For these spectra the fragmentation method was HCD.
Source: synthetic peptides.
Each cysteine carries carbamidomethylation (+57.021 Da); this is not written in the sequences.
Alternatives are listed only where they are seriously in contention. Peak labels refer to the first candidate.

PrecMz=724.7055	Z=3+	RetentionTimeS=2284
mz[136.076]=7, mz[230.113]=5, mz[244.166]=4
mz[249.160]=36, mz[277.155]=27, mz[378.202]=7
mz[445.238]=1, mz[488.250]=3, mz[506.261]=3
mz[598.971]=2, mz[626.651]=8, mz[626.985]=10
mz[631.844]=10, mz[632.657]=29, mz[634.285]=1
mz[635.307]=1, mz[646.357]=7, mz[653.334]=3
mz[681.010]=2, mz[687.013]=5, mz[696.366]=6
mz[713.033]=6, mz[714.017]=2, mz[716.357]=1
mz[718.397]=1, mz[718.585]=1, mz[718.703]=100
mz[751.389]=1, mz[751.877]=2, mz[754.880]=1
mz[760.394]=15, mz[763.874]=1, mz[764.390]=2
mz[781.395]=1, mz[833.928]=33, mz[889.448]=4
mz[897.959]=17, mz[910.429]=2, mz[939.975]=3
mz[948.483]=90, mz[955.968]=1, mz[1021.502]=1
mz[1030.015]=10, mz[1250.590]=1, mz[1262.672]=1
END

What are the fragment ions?
244.17 [y2] | 646.36 [y6] | 445.24 [y8++] | 1262.67 [y11] | 631.84 [y11++] | 696.37 [y12++] | 760.39 [y13++] | 833.93 [y14++] | 897.96 [y15++] | 598.97 [y15+++] | 948.48 [y16++] | 632.66 [y16+++] | 1030.02 [y17++] | 687.01 [y17+++] | 277.16 [b2] | 378.20 [b3] | 506.26 [b4] | 653.33 [b5] | 781.40 [b6] | 910.43 [b7] | 763.87 [b12++] | 751.39 [y13-H2O++] | 751.88 [y13-NH3++] | 889.45 [y15-NH3++] | 939.98 [y16-NH3++] | 1021.50 [y17-NH3++] | 488.25 [b4-H2O] | 754.88 [b12-H2O++] | 955.97 [b16-H2O++] | 249.16 [a2] | 718.70 [precursor-H2O+++] | 230.11 [internal TQ] | 136.08 [imm(Y)]

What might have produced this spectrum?
LYTQFQEPYLKDPAAYPK
Estimated confidence: 99%